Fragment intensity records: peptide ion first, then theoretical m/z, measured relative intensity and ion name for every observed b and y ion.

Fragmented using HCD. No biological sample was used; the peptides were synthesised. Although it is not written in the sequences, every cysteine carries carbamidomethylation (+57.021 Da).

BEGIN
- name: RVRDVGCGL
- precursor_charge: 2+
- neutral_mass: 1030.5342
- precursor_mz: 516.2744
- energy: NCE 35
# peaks
875.440;8 y8
776.372;5 y7
683.395;3 b6
527.305;25 b4
505.244;17 y5
450.727;11 b8(2+)
422.216;10 b7(2+)
412.278;5 b3
406.175;5 y4
349.154;16 y3
342.201;7 b6(2+)
313.690;4 b5(2+)
264.156;100 b4(2+)
256.177;2 b2
189.123;23 y2
132.102;12 y1
END

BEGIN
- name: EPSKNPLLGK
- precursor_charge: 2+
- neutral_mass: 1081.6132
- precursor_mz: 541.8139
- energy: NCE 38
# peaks
953.578;1 y9
856.525;12 y8
769.493;5 y7
641.398;18 y6
556.273;1 b5
527.355;42 y5
477.293;13 y9(2+)
430.302;6 y4
428.766;4 y8(2+)
385.250;3 y7(2+)
317.218;48 y3
227.103;2 b2
204.134;100 y2
147.113;28 y1
END

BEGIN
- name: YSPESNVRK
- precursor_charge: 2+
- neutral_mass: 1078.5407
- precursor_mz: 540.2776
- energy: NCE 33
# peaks
916.485;6 y8
829.453;52 y7
732.400;33 y6
603.357;40 y5
516.325;5 y4
458.746;16 y8(2+)
415.230;100 y7(2+)
402.282;2 y3
366.704;3 y6(2+)
303.214;1 y2
251.103;10 b2
147.113;9 y1
END

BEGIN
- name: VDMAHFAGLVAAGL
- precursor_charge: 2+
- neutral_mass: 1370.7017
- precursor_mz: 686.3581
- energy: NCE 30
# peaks
1240.614;5 b13
1183.593;8 b12
1112.556;33 b11
1041.519;49 b10
942.450;100 b9
829.366;28 b8
772.345;14 b7
701.308;15 b6
592.300;2 b12(2+)
556.781;9 b11(2+)
554.239;13 b5
521.263;23 b10(2+)
471.729;26 b9(2+)
430.266;3 y5
331.198;13 y4
260.160;25 y3
215.103;3 b2
189.123;71 y2
132.102;37 y1
END

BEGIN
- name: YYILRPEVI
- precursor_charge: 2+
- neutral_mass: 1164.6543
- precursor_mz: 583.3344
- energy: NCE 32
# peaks
1034.567;7 b8
1002.598;24 y8
935.499;17 b7
839.535;100 y7
726.451;51 y6
709.403;7 b5
613.367;15 y5
457.266;6 y4
440.218;4 b3
327.134;30 b2
231.170;3 y2
132.102;7 y1
END

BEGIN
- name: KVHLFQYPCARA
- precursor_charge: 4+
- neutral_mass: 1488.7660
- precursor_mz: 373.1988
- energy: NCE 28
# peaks
916.504;6 b7
753.441;17 b6
625.382;6 b5
574.277;64 y5
507.282;4 b8(2+)
478.314;6 b4
477.224;100 y4
458.756;29 b7(2+)
377.224;38 b6(2+)
365.230;6 b3
317.193;76 y3
313.195;10 b5(2+)
287.642;33 y5(2+)
246.156;15 y2
END

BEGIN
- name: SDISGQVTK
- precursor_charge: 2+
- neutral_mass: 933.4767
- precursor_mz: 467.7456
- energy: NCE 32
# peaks
847.452;4 y8
732.425;32 y7
619.341;100 y6
532.309;27 y5
475.287;2 y4
403.182;2 b4
366.716;3 y7(2+)
347.229;10 y3
316.150;5 b3
248.160;18 y2
203.066;28 b2
147.113;7 y1
END

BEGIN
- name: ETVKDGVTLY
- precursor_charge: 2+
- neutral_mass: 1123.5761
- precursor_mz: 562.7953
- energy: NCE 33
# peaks
943.509;9 b9
894.493;8 y8
830.425;28 b8
795.425;17 y7
729.378;14 b7
573.288;7 b5
458.261;7 b4
295.165;27 y2
231.098;6 b2
182.081;100 y1
END

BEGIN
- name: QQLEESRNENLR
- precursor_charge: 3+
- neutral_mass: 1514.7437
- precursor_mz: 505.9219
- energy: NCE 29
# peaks
694.350;11 y11(2+)
645.331;4 y5
630.321;100 y10(2+)
573.779;86 y9(2+)
509.257;54 y8(2+)
444.736;50 y7(2+)
436.217;2 b7(2+)
402.246;6 y3
401.220;2 y6(2+)
257.124;5 b2
175.119;7 y1
END

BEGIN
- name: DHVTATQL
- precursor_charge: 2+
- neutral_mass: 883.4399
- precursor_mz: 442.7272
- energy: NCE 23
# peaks
753.353;72 b7
625.294;56 b6
524.246;51 b5
453.209;20 b4
352.162;18 b3
313.151;21 b6(2+)
260.160;21 y2
253.093;22 b2
132.102;100 y1
END

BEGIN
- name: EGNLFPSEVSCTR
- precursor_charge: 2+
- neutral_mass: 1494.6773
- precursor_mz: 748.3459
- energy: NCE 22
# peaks
1195.578;2 y10
1082.494;19 y9
935.425;100 y8
838.372;2 y7
751.340;1 y6
658.320;1 b6
622.298;3 y5
561.267;27 b5
541.750;4 y9(2+)
523.229;4 y4
468.216;2 y8(2+)
414.198;10 b4
301.114;8 b3
END

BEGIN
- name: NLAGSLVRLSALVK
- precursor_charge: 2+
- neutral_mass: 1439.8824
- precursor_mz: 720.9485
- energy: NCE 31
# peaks
1294.784;73 b13
1213.763;94 y12
1195.716;100 b12
1142.726;84 y11
1085.704;21 y10
1082.632;60 b11
1011.595;13 b10
998.672;14 y9
924.562;7 b9
885.588;15 y8
811.478;7 b8
786.520;10 y7
663.927;23 y13(2+)
647.896;3 b13(2+)
630.419;3 y6
607.385;38 y12(2+)
598.362;10 b12(2+)
571.866;7 y11(2+)
556.309;2 b6
541.819;14 b11(2+)
517.334;3 y5
506.301;10 b10(2+)
462.785;2 b9(2+)
430.302;11 y4
406.243;3 b8(2+)
359.265;12 y3
356.193;6 b4
299.171;33 b3
246.181;54 y2
228.134;78 b2
147.113;66 y1
END